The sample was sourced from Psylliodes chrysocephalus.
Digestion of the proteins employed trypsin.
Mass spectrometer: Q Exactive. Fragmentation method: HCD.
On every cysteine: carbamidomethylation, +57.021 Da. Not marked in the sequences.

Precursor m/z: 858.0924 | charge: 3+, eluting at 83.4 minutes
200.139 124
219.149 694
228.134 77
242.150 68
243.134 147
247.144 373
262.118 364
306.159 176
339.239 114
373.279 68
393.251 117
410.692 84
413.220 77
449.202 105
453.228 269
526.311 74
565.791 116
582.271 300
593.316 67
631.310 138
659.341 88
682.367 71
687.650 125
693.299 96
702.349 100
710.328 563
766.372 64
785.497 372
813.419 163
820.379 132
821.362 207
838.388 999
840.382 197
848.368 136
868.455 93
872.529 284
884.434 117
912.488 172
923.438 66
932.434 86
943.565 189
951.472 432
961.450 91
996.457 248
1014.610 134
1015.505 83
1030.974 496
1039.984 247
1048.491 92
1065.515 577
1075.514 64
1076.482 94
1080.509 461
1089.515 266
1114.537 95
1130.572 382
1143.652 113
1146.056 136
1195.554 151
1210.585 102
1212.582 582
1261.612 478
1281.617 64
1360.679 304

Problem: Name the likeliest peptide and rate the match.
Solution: FVSDPLKLDDMVFNIQQEFMR (confidence 0.99)

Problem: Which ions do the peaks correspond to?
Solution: 200.139 (internal-NI-CO) | 219.149 (a2) | 228.134 (internal-NI) | 242.150 (internal-IQ) | 247.144 (b2) | 262.118 (internal-FN) | 306.159 (y2) | 339.239 (internal-PLK) | 410.692 (y6-H2O++) | 449.202 (b4) | 453.228 (y3) | 565.791 (b10++) | 582.271 (y4) | 631.310 (b11++) | 659.341 (b6) | 693.299 (y5-NH3) | 710.328 (y5) | 820.379 (y6-H2O) | 821.362 (y6-NH3) | 838.388 (y6) | 951.472 (y7) | 1048.491 (y8-NH3) | 1065.515 (y8) | 1130.572 (b10) | 1195.554 (y9-NH3) | 1212.582 (y9) | 1261.612 (b11) | 1360.679 (b12)

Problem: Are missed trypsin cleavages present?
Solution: After K7; 1 in total.

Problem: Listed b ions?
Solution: b2, b4, b6, b10, b11 and b12.

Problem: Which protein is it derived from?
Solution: Mitochondrial-processing peptidase subunit beta (PSYICH_LOCUS8300, A0A9P0CSJ0), residues 356 to 376.